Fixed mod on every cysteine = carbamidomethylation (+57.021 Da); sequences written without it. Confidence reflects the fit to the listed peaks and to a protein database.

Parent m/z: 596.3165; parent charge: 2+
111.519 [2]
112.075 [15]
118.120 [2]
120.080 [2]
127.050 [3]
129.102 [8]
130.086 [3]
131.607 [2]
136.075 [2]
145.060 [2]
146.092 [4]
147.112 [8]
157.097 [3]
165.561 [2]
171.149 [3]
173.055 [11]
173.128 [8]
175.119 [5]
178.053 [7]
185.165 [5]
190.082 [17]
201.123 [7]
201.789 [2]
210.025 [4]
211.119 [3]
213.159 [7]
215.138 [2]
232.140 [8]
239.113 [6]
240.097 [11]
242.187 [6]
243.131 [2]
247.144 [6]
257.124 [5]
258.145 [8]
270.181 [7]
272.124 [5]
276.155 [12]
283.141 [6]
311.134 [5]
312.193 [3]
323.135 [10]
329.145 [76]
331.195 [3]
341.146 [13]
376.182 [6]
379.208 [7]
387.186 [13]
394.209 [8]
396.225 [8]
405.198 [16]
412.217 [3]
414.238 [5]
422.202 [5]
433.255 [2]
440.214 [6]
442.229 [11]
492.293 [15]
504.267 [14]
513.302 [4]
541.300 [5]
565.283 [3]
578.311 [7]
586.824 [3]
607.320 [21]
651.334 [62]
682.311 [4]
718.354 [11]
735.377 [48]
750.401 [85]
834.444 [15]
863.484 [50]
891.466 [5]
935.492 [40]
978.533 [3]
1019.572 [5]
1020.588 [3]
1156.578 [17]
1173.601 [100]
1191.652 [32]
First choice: GDK[+27.9949]LVFVEEK
How sure: highly likely
Mods: formylation on K3; Monoisotopic mass: 1190.6183 Da; Precursor error: +0.1 ppm; Matched intensity: 41%; Bonds covered: 8 of 9; Neutral mass: 1190.618 Da; Residues the ladder does not order: G1-D2
Peak labels: Imm-F (120.080) | y1-H2O (129.102) | y1-NH3 (130.086) | a2 (145.060) | y1 (147.112) | b2 (173.055) | y2-H2O (258.145) | y2 (276.155) | b3-H2O (311.134) | b3 (329.145) | y3-H2O (387.186) | y3 (405.198) | b4 (442.229) | y4 (504.267) | a5 (513.302) | b5 (541.300) | y5 (651.334) | y6 (750.401) | y7 (863.484) | y8 (1019.572)

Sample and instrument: Taxon: Mus musculus. Sample conditions: strain: GC-1 spermatogonial cell line; material: cell lysate; genotype: Flag-SENP8 overexpression; extract: anti-Flag immunoprecipitation, in-gel digest. Digestion was done with trypsin. The peptides were measured on Orbitrap Fusion Lumos. Fragment peaks have been charge-reduced to 1+ wherever their charge could be determined.